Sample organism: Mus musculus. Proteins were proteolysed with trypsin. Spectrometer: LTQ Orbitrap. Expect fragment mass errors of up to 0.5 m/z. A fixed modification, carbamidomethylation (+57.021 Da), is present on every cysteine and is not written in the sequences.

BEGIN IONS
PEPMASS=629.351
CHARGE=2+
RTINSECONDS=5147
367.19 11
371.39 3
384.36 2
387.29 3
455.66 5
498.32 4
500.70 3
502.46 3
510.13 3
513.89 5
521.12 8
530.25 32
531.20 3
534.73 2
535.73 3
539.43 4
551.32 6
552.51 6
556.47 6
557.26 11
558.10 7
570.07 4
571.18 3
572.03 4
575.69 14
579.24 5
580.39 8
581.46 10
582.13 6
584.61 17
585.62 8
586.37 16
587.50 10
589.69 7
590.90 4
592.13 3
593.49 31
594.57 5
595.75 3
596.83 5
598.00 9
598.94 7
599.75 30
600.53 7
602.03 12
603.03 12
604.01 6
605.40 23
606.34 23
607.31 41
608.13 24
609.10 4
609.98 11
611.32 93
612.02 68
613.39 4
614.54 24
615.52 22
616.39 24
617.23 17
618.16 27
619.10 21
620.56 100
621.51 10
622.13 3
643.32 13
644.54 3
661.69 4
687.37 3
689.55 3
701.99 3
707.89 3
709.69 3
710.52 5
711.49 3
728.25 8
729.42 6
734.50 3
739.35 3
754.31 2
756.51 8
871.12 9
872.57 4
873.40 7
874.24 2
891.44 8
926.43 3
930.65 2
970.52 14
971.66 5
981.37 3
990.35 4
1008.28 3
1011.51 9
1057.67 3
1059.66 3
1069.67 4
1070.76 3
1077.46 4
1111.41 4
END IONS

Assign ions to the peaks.
367.19 -> y2, 387.29 -> b4, 530.25 -> y3, 531.20 -> y3 iso1, 620.56 -> precursor-H2O++, 643.32 -> y4, 739.35 -> y5-NH3, 756.51 -> y5, 873.40 -> b8-H2O, 874.24 -> b8-H2O iso1, 891.44 -> b8, 970.52 -> y7, 971.66 -> y7 iso1, 1069.67 -> y8, 1070.76 -> y8 iso1, 1077.46 -> b9

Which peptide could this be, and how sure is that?
#1 TSVVDLLYWR[+6.0201] 99%

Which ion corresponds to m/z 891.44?
The identity of the m/z 891.44 peak is b8: the first 8 residues (TSVVDLLY), charge 1+.

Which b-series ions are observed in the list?
b4, b8 and b9.

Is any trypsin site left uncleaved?
Zero missed sites.

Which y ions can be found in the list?
y2, y3, y4, y5, y7 and y8.